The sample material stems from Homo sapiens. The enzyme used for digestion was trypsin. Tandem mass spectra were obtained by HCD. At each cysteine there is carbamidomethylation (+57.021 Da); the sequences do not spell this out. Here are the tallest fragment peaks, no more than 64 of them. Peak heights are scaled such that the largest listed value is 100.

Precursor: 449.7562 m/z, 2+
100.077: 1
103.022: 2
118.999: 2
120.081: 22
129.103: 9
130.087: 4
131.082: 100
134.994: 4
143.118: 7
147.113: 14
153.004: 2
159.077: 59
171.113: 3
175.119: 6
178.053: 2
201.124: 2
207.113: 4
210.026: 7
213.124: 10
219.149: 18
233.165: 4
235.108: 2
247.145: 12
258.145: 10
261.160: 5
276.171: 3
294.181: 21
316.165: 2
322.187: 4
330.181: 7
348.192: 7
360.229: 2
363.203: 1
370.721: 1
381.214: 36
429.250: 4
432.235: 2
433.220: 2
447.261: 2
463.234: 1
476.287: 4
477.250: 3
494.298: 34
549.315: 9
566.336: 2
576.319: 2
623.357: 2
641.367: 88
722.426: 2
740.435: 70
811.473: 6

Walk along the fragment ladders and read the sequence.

The precursor is at m/z 449.7562, its charge is 2+, and its neutral mass is 897.498 Da.

Reading from the C-terminal end, the y series starts at water plus a proton (19.018):
y1 147.113: +128.095 = K
y2 294.181: +147.068 = F
y3 381.214: +87.033 = S
y4 494.298: +113.084 = L/I
y5 641.367: +147.069 = F
y6 740.435: +99.068 = V
y7 811.473: +71.038 = A
Last y ion to whole peptide (MH+): 87.03 = S

Here is the b series, read from the N-terminus and starting from a proton (1.007):
b2 159.077: +158.070 = a gap (could be A + S, or G + T, in either order)
b3 258.145: +99.068 = V

The match is the peptide SAVFLSFK. Its calculated mass is 897.496 Da. Note that the steps do not separate L from I.

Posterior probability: 99%
Ions assigned:
120.081  imm F
129.103  y1-H2O
130.087  y1-NH3
131.082  a2
143.118  int(AV-CO)
147.113  y1
159.077  b2
171.113  int(AV)
201.124  int(LS)
207.113  int(SF-CO)
219.149  int(VF-CO)
233.165  int(FL-CO)
235.108  int(SF)
247.145  int(VF)
258.145  b3
261.160  int(FL)
276.171  y2-H2O
294.181  y2
330.181  int(FLS-H2O)
348.192  int(FLS)
360.229  int(VFL)
363.203  y3-H2O
370.721  y6++
381.214  y3
447.261  int(VFLS)
476.287  y4-H2O
494.298  y4
623.357  y5-H2O
641.367  y5
722.426  y6-H2O
740.435  y6
811.473  y7